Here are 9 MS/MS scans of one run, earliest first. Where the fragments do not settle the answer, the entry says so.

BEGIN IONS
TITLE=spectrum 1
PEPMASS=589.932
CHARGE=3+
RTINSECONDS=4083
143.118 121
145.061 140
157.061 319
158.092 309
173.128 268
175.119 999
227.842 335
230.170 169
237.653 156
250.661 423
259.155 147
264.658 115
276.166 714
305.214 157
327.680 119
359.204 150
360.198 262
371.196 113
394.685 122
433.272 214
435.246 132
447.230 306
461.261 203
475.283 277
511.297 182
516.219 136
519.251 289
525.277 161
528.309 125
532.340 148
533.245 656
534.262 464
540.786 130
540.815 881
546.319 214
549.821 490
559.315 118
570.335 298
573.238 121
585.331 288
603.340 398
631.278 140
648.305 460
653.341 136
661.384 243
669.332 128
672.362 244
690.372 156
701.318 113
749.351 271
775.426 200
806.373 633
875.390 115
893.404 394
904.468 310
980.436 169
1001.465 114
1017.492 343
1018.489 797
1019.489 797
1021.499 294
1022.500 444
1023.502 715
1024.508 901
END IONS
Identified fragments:
ion	m/z
y1	175.119
y3	360.198
y4	447.230
y5	534.262
y6	648.305
y7	749.351
y8	806.373
y9	893.404
y10	980.436
b4	701.318
y1-NH3	158.092
y6-NH3	631.278
y8-H2O++	394.685
b2-H3PO4	475.283
b3-H3PO4	546.319
b4-H3PO4	603.340
b5-H3PO4	690.372
b9-H3PO4	1022.500
cleaved tag	305.214
Interpretation: [TMTpro]-TS[Phospho]AGSSSGTNSSGQR
Confidence: about even, 55%
Alternatives: [TMTpro]-T[Phospho]SAGSSSGTNSSGQR (about even, 45%)
From protein: AF4/FMR2 family member 4 (AFF4, Q9UHB7); Residues: 136-150
Looks chimeric with: [TMTpro]-QVENETR [z=2] - y2 276.166, y4 519.251, b2 532.340, b3 661.384, b4 775.426, b5 904.468

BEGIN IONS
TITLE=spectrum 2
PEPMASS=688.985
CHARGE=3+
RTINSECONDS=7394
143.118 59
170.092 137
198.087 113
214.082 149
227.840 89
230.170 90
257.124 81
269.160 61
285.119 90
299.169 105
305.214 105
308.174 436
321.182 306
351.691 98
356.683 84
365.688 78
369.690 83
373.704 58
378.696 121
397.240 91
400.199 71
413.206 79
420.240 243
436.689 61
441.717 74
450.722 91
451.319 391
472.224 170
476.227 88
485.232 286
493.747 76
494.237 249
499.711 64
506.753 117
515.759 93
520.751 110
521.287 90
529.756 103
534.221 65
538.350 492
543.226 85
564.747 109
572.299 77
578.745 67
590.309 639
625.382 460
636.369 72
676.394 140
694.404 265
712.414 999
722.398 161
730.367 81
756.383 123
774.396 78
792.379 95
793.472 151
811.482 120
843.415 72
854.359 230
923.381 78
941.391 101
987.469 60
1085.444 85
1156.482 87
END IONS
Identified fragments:
ion	m/z
y1	451.319
y2	538.350
y3	625.382
y4	712.414
y5	811.482
b1	420.240
b2	521.287
y4-H2O	694.404
y5-H2O	793.472
y5-H2O++	397.240
b3-H3PO4	590.309
b5-H3PO4	774.396
b5-H2O	854.359
b6-H3PO4	941.391
b8-H3PO4	1085.444
b9-H3PO4	1156.482
cleaved tag	305.214
Interpretation: [TMTpro]-DTS[Phospho]PSS[Phospho]GSAVSSSK[TMTpro]
Confidence: more likely than not, 75%
Alternatives: [TMTpro]-DTS[Phospho]PS[Phospho]SGSAVSSSK[TMTpro] (less likely, 10%); [TMTpro]-DTS[Phospho]PSSGS[Phospho]AVSSSK[TMTpro] (less likely, 10%)
From protein: Periphilin-1 (PPHLN1, Q8NEY8); Residues: 203-216

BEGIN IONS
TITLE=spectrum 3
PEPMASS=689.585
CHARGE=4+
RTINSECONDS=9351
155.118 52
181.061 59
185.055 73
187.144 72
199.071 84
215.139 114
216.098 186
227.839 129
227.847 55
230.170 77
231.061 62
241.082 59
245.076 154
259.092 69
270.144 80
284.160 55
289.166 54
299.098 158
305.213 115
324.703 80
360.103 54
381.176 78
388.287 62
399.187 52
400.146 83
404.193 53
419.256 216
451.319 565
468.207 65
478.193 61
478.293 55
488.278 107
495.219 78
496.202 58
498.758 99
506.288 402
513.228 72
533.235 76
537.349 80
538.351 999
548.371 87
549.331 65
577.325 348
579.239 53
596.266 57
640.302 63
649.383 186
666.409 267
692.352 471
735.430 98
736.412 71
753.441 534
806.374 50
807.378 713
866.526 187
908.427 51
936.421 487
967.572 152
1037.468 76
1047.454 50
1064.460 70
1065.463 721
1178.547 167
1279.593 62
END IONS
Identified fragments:
ion	m/z
y1	451.319
y2	538.351
y3	666.409
y4	753.441
y5	866.526
y6	967.572
b1	419.256
b2	506.288
b3	577.325
b4	692.352
b5	807.378
b6	936.421
b7	1065.463
b8	1178.547
b9	1279.593
y3-NH3	649.383
y3-H2O++	324.703
y4-H2O	735.430
y4-NH3	736.412
b2-H2O	488.278
b7-H2O	1047.454
a2	478.293
a3	549.331
a6	908.427
a7	1037.468
int(LT-CO)	187.144
int(LT)	215.139
int(TN)	216.098
int(DD)	231.061
int(EE-H2O)	241.082
int(DE)	245.076
int(EE)	259.092
int(DDE)	360.103
int(S[Phospho]LTL)	495.219
cleaved tag	305.213
Interpretation: [TMTpro]-NSADDEELTNDS[Phospho]LTLSQSK[TMTpro]
Confidence: highly likely, 95%
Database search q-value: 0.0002; From protein: PHD finger protein 14 (PHF14, O94880); Residues: 279-297; Order taken from the database: N10-L13

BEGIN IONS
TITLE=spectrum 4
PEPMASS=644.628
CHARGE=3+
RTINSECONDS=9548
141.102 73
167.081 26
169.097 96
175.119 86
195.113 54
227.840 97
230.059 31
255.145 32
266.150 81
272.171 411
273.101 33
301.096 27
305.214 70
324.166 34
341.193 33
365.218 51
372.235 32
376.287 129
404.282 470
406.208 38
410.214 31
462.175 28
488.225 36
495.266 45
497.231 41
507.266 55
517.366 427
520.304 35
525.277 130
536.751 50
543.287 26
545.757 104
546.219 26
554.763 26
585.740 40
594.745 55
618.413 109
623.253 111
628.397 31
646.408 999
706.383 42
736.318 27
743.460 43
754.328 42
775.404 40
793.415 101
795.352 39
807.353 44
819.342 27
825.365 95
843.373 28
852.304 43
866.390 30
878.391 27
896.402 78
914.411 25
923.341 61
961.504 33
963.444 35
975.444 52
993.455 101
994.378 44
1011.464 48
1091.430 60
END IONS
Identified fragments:
ion	m/z
y1	175.119
y2	272.171
y5	623.253
b1	404.282
b2	517.366
b3	646.408
b4	743.460
y2-NH3	255.145
y3-H3PO4	341.193
y5-H3PO4	525.277
y7-H3PO4	852.304
y8-H3PO4	923.341
y8-H3PO4++	462.175
y9-H3PO4	994.378
y10-H3PO4	1091.430
y10-H3PO4++	546.219
y11-H3PO4++	594.745
b3-H2O	628.397
a1	376.287
a3	618.413
int(PA-CO)	141.102
int(PA)	169.097
int(PP)	195.113
int(PPA)	266.150
cleaved tag	305.214
Interpretation: [TMTpro]-VIEPPAAS[Phospho]C[Carbamidomethyl]PSS[Phospho]PR
Confidence: highly likely, 95%
From protein: Ral guanine nucleotide dissociation stimulator-like 3 (RGL3, Q3MIN7); Residues: 501-514; Order taken from the database: P5-C9, P10-S12

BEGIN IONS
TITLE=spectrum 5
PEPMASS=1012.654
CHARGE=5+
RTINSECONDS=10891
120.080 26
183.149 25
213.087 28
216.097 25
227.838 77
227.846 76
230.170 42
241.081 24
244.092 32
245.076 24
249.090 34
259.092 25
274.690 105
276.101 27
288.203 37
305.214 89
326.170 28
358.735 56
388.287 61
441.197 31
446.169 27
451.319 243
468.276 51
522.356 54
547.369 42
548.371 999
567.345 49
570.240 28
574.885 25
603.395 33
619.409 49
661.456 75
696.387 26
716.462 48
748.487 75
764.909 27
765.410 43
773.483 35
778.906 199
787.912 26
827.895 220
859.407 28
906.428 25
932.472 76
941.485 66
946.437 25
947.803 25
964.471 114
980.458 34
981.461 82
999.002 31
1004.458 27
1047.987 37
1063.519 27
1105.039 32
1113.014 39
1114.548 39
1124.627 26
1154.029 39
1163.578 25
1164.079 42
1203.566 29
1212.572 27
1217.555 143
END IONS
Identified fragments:
ion	m/z
y1	451.319
y2	548.371
y2++	274.690
y3	661.456
y4	748.487
y7	1124.627
b1	468.276
b2	567.345
b3	696.387
b8++	827.895
b12++	1047.987
b15++	1212.572
b4-H3PO4	765.410
b8-H3PO4++	778.906
b11-H3PO4++	941.485
b12-H3PO4++	999.002
b13-H3PO4++	1063.519
b14-H2O++	1154.029
b15-H3PO4++	1163.578
b15-H2O++	1203.566
int(QS)	216.097
int(NE)	244.092
int(DE)	245.076
int(TM[Oxidation])	249.090
int(M[Oxidation]Q)	276.101
int(PLD)	326.170
int(PLDD)	441.197
int(PLDDE)	570.240
cleaved tag	305.214
b15-H3PO4++ iso1	1164.079
Interpretation: [TMTpro]-YVES[Phospho]DDEK[TMTpro]PLDDETVNEDAS[Phospho]NENSENDITM[Oxidation]QSLPK[TMTpro]
Confidence: less likely, 35%
Alternatives: [TMTpro]-YVES[Phospho]DDEK[TMTpro]PLDDETVNEDASNENS[Phospho]ENDITM[Oxidation]QSLPK[TMTpro] (less likely, 35%); [TMTpro]-YVES[Phospho]DDEK[TMTpro]PLDDET[Phospho]VNEDASNENSENDITM[Oxidation]QSLPK[TMTpro] (less likely, 15%); something else (less likely, 15%)
From protein: Transcriptional regulator ATRX (ATRX, P46100); Residues: 89-123

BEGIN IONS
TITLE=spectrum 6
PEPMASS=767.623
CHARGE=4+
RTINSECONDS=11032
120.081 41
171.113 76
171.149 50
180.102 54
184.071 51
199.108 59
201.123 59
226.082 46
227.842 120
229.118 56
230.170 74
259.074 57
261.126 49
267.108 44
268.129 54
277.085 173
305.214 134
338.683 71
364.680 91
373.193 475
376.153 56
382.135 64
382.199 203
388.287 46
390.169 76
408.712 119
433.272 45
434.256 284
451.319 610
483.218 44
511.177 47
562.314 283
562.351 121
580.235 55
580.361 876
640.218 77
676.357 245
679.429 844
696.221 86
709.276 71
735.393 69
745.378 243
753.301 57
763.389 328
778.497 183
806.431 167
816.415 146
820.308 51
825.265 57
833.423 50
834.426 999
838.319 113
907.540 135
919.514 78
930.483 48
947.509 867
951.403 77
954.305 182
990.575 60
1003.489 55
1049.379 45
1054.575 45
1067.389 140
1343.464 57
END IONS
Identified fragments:
ion	m/z
y1	451.319
y2	580.361
y3	679.429
y4	778.497
y5	907.540
y6	1054.575
b1	434.256
b2	562.314
b3	676.357
b4	763.389
b5	834.426
b6	947.509
y2-H2O	562.351
y6-CH4SO	990.575
b4-H2O	745.378
b5-H2O	816.415
b6-NH3	930.483
a4	735.393
a5	806.431
a6	919.514
int(PT-CO)	171.113
int(PT)	199.108
int(EV-CO)	201.123
int(EV)	229.118
int(M[Oxidation]E-H2O)	259.074
int(LM[Oxidation])	261.126
int(M[Oxidation]E)	277.085
int(M[Oxidation]EV)	376.153
int(ELM[Oxidation])	390.169
int(PTS[Phospho]SQD)	696.221
cleaved tag	305.214
Interpretation: [TMTpro]-EQNSALPTS[Phospho]SQDEELM[Oxidation]EVVEK[TMTpro]
Confidence: about even, 40%
Alternatives: [TMTpro]-EQNSALPTSS[Phospho]QDEELM[Oxidation]EVVEK[TMTpro] (about even, 40%); [TMTpro]-EQNSALPT[Phospho]SSQDEELM[Oxidation]EVVEK[TMTpro] (less likely, 20%)
From protein: Serine/arginine repetitive matrix protein 2 (SRRM2, Q9UQ35); Residues: 1224-1244

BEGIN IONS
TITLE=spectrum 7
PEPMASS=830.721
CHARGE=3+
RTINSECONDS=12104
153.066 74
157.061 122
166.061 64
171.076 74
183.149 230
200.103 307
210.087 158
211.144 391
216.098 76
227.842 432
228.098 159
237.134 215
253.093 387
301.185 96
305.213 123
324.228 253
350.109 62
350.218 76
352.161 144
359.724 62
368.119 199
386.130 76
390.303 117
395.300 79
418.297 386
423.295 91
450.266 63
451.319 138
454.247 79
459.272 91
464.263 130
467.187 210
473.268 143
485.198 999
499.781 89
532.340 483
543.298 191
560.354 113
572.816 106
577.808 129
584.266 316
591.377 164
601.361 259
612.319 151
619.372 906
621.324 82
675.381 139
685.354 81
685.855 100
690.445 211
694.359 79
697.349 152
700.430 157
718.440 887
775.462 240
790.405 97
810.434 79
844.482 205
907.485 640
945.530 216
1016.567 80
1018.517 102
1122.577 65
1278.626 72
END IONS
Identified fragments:
ion	m/z
y4	485.198
y5	584.266
y6	697.349
y7	810.434
y8	907.485
y8++	454.247
y10	1122.577
b1	418.297
b2	532.340
b3	619.372
b4	718.440
b5	775.462
y4-H2O	467.187
y9-NH3	1018.517
y12-H3PO4	1278.626
b3-H2O	601.361
b4-H2O	700.430
b6-H3PO4	844.482
b7-H3PO4	945.530
b8-H3PO4	1016.567
a1	390.303
a3	591.377
a4	690.445
int(PL-CO)	183.149
int(PL)	211.144
int(SQ)	216.098
int(VH)	237.134
int(HD)	253.093
int(PLL)	324.228
int(LVH)	350.218
int(VHD)	352.161
int(HDD)	368.119
int(PLLV)	423.295
int(PLLVH)	560.354
int(PLLVHD)	675.381
cleaved tag	305.213
Interpretation: [TMTpro]-INSVGS[Phospho]TASS[Phospho]SQPLLVHDDV
Confidence: about even, 45%
Alternatives: [TMTpro]-INSVGS[Phospho]TAS[Phospho]SSQPLLVHDDV (less likely, 35%); [TMTpro]-INSVGST[Phospho]ASS[Phospho]SQPLLVHDDV (less likely, 10%); [TMTpro]-INSVGST[Phospho]AS[Phospho]SSQPLLVHDDV (less likely, 5%)
From protein: Mast/stem cell growth factor receptor Kit (KIT, P10721); Residues: 957-976

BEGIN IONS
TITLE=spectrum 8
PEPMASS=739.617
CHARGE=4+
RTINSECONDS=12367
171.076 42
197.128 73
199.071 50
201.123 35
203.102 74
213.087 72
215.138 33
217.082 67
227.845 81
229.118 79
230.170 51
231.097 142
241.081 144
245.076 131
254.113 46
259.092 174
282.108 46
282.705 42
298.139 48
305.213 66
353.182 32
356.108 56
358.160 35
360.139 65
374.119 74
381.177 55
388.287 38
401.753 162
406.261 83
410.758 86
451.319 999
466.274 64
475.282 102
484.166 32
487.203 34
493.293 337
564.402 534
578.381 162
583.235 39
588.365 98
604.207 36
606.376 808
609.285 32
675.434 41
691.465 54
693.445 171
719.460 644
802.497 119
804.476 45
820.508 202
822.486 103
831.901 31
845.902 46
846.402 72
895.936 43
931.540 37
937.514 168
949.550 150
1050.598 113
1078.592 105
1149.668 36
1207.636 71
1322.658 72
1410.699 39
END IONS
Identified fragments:
ion	m/z
y1	451.319
y2	564.402
y2++	282.705
y3	693.445
y4	822.486
y5	937.514
y6	1050.598
y7	1149.668
b1	406.261
b2	493.293
b3	606.376
b4	719.460
b5	820.508
b6	949.550
b7	1078.592
b8	1207.636
b9	1322.658
y3-H2O	675.434
y4-H2O	804.476
b2-H2O	475.282
b3-H2O	588.365
b5-H2O	802.497
b6-H2O	931.540
a3	578.381
a4	691.465
int(IT-H2O)	197.128
int(SE-H2O)	199.071
int(SL)	201.123
int(TE-CO)	203.102
int(TE-H2O)	213.087
int(IT)	215.138
int(SE)	217.082
int(EV)	229.118
int(TE)	231.097
int(EE-H2O)	241.081
int(ED)	245.076
int(EE)	259.092
int(EED-H2O)	356.108
int(LDE)	358.160
int(TEE)	360.139
int(EED)	374.119
int(LDEE)	487.203
cleaved tag	305.213
Interpretation: [TMTpro]-TSLITEEEDS[Phospho]TSEVLDEELK[TMTpro]
Confidence: about even, 40%
Alternatives: [TMTpro]-TSLITEEEDSTS[Phospho]EVLDEELK[TMTpro] (less likely, 35%); [TMTpro]-TSLITEEEDST[Phospho]SEVLDEELK[TMTpro] (less likely, 20%)
From protein: Soluble lamin-associated protein of 75 kDa (FAM169A, Q9Y6X4); Residues: 438-457

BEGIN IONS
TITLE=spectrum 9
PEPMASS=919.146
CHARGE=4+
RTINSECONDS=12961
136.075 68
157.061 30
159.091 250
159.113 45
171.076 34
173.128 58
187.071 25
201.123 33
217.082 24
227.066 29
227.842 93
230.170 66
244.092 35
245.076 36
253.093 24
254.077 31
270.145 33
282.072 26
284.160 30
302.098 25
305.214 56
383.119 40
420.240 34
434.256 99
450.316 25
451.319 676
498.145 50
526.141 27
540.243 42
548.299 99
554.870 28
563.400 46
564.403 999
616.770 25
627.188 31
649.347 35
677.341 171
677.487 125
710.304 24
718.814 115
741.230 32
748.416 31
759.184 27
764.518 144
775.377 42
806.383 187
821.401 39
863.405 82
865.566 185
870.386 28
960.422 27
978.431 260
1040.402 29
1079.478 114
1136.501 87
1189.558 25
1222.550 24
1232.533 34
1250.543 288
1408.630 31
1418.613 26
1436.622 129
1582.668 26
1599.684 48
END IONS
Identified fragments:
ion	m/z
y1	451.319
y2	564.403
y3	677.487
y4	764.518
y5	865.566
b1	434.256
b2	548.299
b3	677.341
b4	806.383
b5	863.405
b6	978.431
b7	1079.478
b8	1136.501
b9	1250.543
b10	1436.622
b11	1599.684
b6-H2O	960.422
b9-H2O	1232.533
b10-H2O	1418.613
b11-NH3	1582.668
a3	649.347
a9	1222.550
a10	1408.630
int(VT-CO)	173.128
int(EG)	187.071
int(VT)	201.123
int(DT)	217.082
int(DE-H2O)	227.066
int(NE)	244.092
int(DE)	245.076
int(EGD)	302.098
Imm-Y	136.075
Imm-W	159.091
cleaved tag	305.214
Interpretation: [TMTpro]-ENEEGDTGNWYS[Phospho]S[Phospho]DEDEGGSSVTSILK[TMTpro]
Confidence: less likely, 20%
Alternatives: [TMTpro]-ENEEGDTGNWYSSDEDEGGS[Phospho]S[Phospho]VTSILK[TMTpro] (less likely, 15%); [TMTpro]-ENEEGDTGNWYS[Phospho]SDEDEGGS[Phospho]SVTSILK[TMTpro] (less likely, 15%); [TMTpro]-ENEEGDTGNWYSS[Phospho]DEDEGGS[Phospho]SVTSILK[TMTpro] (less likely, 15%); something else (less likely, 35%)

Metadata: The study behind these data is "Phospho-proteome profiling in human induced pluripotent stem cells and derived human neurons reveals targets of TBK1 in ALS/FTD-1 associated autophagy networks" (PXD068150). The material is from Homo sapiens. The sample: method: TMTpro 18-plex, Orbitrap HCD MS2. Proteolytic enzyme: trypsin. Fragmented using HCD.